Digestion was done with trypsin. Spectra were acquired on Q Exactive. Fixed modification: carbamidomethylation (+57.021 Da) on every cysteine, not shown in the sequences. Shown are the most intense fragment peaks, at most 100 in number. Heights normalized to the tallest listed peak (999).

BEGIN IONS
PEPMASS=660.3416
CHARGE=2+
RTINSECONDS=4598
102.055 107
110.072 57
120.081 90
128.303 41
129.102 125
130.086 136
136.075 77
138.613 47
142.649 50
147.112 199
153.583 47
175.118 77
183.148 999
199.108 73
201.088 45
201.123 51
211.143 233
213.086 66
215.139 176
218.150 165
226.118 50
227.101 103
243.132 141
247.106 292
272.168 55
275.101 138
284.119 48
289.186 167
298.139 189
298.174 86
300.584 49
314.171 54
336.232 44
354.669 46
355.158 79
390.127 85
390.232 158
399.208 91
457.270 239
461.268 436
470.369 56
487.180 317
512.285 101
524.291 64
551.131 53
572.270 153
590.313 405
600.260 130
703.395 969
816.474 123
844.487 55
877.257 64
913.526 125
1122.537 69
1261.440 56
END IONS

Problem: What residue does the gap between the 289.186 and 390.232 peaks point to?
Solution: A gap of 101.046 fits threonine (T), residue mass 101.048.

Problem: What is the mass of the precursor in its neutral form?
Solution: 1318.669 Da; that is (m/z − 1.00728) times 2.

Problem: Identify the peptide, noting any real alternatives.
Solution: QYDPILEATAAK, very strong, 99%

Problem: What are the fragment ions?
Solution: internal-PI-28 = 183.148; y7 = 703.395; y5 = 461.268; y6 = 590.313; b4-17 = 487.180; y9^2 = 457.270; internal-PI = 211.143; y1 = 147.112; internal-LE-28 = 215.139; y3 = 289.186; y2 = 218.150; y4 = 390.232; internal-LE = 243.132; b2-17 = 275.101; y1-17 = 130.086; b5-17 = 600.260; y9 = 913.526; y1-18 = 129.102; y8 = 816.474; E immonium = 102.055; b3-17 = 390.127; Y immonium = 136.075; internal-DP = 213.086; internal-LEA = 314.171; y2-17 = 201.123; internal-EA = 201.088

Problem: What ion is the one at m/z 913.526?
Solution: The ion y9 gives the peak at m/z 913.526; it corresponds to the last 9 residues (PILEATAAK), charge 1+.

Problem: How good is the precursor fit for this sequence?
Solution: The error is -6.2 ppm, given a calculated m/z of 660.3457.

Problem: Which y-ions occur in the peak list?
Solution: y1, y2, y3, y4, y5, y6, y7, y8 and y9.